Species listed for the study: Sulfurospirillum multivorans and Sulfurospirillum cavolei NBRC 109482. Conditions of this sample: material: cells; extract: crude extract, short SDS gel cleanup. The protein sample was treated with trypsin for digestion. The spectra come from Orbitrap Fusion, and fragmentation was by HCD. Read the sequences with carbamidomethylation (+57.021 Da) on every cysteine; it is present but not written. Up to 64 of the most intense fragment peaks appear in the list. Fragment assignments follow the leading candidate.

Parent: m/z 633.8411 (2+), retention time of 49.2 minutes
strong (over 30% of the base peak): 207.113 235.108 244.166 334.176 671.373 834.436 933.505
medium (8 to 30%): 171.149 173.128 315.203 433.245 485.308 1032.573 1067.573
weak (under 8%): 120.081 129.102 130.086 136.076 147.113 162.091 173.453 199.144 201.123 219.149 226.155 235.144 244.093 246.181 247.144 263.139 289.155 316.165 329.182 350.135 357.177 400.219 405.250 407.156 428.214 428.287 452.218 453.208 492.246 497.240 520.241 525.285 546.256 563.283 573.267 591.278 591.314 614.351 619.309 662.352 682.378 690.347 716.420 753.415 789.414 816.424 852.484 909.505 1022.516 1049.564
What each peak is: y_1 +K = 147.113 | y_2 +P = 244.166 | y_3 +A = 315.203 | y_4 +I = 428.287 | y_5 +G = 485.308 | y_6 +E = 614.351 | y_7 +G = 671.373 | y_8 +Y = 834.436 | y_9 +V = 933.505 | y_10 +V = 1032.573 | b_2 +SF = 235.108 | b_3 +V = 334.176 | b_4 +V = 433.245 | y_1-H2O = 129.102 | y_1-NH3 = 130.086 | y_2-H2O = 226.155 | y_8-H2O = 816.424 | b_3-H2O = 316.165 | a_2 = 207.113 | a_4 = 405.250 | int(VV-CO) = 171.149 | int(VV) = 199.144 | int(FV-CO) = 219.149 | int(VY-CO) = 235.144 | int(GEG) = 244.093 | int(FV) = 247.144 | int(VY) = 263.139 | int(YGE) = 350.135 | int(GEGI) = 357.177 | int(YGEG) = 407.156 | F immonium = 120.081 | Y immonium = 136.076
Ranking:
1. SFVVYGEGIAPK: 99%
Modifications: none
Formula: C60H91N13O17
Calculated monoisotopic mass: 1265.6656 Da
Precursor mass error: +1.6 ppm
Share of listed intensity explained: 83%
Bonds covered: 10 of 11
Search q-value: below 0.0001
From protein: LPP20 lipoprotein (SMUL_0398, A0AA86DYI5)
Location: 43-54
Observed mass: 1265.668 Da
Order not shown by the fragments: S1-F2